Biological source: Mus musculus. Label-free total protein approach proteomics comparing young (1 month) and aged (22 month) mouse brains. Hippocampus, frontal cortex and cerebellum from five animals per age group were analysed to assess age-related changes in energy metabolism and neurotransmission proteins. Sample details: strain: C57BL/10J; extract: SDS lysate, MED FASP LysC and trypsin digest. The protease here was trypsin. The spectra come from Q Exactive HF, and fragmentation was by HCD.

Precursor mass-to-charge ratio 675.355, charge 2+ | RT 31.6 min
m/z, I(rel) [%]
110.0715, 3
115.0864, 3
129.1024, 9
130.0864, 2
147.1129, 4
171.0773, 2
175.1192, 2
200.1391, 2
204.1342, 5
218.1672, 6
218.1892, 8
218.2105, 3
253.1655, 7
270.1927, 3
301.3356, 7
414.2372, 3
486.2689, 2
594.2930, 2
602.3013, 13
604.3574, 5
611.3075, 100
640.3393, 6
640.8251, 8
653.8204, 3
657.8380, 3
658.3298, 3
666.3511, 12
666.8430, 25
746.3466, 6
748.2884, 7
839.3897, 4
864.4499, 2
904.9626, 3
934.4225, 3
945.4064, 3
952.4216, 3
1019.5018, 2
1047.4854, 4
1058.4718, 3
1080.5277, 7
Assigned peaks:
| m/z | ion |
|---|---|
| 147.1129 | y1 +K |
| 604.3574 | y5 |
| 864.4499 | y7 +ME |
| 1080.5277 | y9 +SE |
| 270.1927 | b2 +LR |
| 486.2689 | b4 +SE |
| 746.3466 | b6 +ME |
| 934.4225 | b8 +MG |
| 1047.4854 | b9 +L |
| 602.3013 | b10++ +R |
| 129.1024 | y1-H2O |
| 130.0864 | y1-NH3 |
| 253.1655 | b2-NH3 |
| 1019.5018 | a9 |
| 666.3511 | p-H2O++ |
| 666.8430 | p-NH3++ |
Best candidate: LRSEMEMGLRK
Reliability: 0.99
Modifications: none | Calculated monoisotopic mass: 1348.6955 Da | Share of listed intensity explained: 35% | Bonds covered: 6 of 10 | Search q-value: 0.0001 | Species: Mus musculus | Observed mass: 1348.695 Da | Stretches of unproven order: L1-R2, S3-E4, M5-E6, M7-G8